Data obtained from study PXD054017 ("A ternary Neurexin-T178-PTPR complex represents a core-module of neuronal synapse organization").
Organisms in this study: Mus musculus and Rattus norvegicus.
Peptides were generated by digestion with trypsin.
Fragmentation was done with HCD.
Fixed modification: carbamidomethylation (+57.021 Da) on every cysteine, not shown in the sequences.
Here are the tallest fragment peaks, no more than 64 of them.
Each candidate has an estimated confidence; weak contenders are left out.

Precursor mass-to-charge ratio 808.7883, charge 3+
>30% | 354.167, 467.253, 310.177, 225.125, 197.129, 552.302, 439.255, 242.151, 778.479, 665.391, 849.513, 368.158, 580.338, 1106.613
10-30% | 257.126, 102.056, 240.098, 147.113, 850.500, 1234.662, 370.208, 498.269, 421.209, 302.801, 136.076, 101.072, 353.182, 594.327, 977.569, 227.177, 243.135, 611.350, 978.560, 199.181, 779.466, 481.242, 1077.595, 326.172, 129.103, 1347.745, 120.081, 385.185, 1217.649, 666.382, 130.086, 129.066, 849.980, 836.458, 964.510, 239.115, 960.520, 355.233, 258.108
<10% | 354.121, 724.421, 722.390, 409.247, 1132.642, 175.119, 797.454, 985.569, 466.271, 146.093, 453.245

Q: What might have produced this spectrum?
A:
  (-17.03)-QLEILQQQLLQEQALLLEYK (prob. 0.99)

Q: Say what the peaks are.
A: 147.113 [y1], 310.177 [y2], 552.302 [y4], 665.391 [y5], 778.479 [y6], 849.513 [y7], 977.569 [y8], 1106.613 [y9], 1234.662 [y10], 1347.745 [y11], 225.125 [b2], 354.167 [b3], 467.253 [b4], 580.338 [b5], 836.458 [b7], 964.510 [b8], 1077.595 [b9], 129.103 [y1-H2O], 130.086 [y1-NH3], 421.209 [y3-H2O], 1217.649 [y10-NH3], 849.980 [y14-H2O++], 197.129 [a2], 326.172 [a3], 439.255 [a4], 199.181 [IL-CO internal], 227.177 [IL internal], 240.098 [QE-H2O internal], 242.151 [LQ internal], 243.135 [LE internal], 257.126 [QQ internal], 258.108 [QE internal], 355.233 [ILQ internal], 370.208 [LQQ internal], 385.185 [QQQ internal], 498.269 [LQQQ internal], 101.072 [Imm-Q], 102.056 [Imm-E], 136.076 [Imm-Y]

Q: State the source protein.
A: Misshapen-like kinase 1 (zebrafish) (Mink1, J3QM71, Mus musculus), residues 141 to 160; it is shared, with other genes numbering 1.

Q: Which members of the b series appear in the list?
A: b2, b3, b4, b5, b7, b8 and b9.

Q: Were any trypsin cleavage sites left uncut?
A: No, none.

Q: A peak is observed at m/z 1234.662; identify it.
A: What appears at m/z 1234.662 is y10, namely the last 10 residues (QEQALLLEYK), charge 1+.